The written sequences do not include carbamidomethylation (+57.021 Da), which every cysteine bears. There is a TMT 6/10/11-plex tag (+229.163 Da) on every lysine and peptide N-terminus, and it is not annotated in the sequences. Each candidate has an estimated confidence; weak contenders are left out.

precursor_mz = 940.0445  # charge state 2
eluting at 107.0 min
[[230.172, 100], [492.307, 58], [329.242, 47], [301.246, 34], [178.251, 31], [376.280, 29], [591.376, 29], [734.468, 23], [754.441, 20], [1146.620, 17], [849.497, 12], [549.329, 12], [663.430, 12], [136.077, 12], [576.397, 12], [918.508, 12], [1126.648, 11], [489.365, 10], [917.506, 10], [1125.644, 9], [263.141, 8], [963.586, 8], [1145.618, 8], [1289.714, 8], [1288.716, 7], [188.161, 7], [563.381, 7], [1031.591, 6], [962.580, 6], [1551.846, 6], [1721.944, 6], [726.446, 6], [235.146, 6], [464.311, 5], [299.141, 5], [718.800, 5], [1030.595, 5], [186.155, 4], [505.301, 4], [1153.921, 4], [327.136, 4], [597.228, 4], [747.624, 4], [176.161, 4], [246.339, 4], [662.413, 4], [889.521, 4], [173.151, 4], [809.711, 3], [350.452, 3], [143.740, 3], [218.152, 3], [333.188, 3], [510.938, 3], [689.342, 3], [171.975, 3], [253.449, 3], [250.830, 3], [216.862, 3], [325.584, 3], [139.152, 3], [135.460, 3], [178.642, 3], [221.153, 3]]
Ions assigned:
m/z 230.172: intact tag
m/z 492.307: b2
m/z 329.242: b1
m/z 301.246: a1
m/z 376.280: y1
m/z 591.376: b3
m/z 734.468: y5
m/z 754.441: b4
m/z 849.497: y6
m/z 663.430: y4
m/z 136.077: imm Y
m/z 576.397: y3
m/z 918.508: b5 isotope
m/z 1126.648: y8 isotope
m/z 489.365: y2
m/z 917.506: b5
m/z 1125.644: y8
m/z 263.141: internal YV
m/z 1145.618: b7
m/z 1289.714: y9 isotope
m/z 1288.716: y9
m/z 563.381: a3
m/z 1031.591: b6 isotope
m/z 962.580: y7
m/z 726.446: a4
m/z 235.146: internal YV-CO
m/z 464.311: a2
m/z 299.141: internal YY-CO
m/z 1030.595: b6
m/z 327.136: internal YY
Proposed peptide: VYVYYIDASSLK (99%)
Calculated monoisotopic mass: 1878.0544 Da; Mass error: +10.6 ppm; Cleavages seen: 11 of 11; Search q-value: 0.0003; Protein: Abortive phage infection protein C-terminal domain-containing protein (Dhaf_2826, B8FXD1); Location: 197-208; Protein's organism: Desulfitobacterium hafniense; Residues whose order the peaks leave open: none

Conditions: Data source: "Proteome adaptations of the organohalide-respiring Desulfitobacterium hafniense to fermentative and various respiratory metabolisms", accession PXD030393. Sample: Desulfitobacterium hafniense DCB-2. Conditions of this sample: strain: DCB-2; material: cells; extract: OFF-Gel peptide fraction; fraction: 05. The proteins were cleaved with trypsin. Spectra were acquired by HCD fragmentation; the instrument was Orbitrap Fusion Lumos.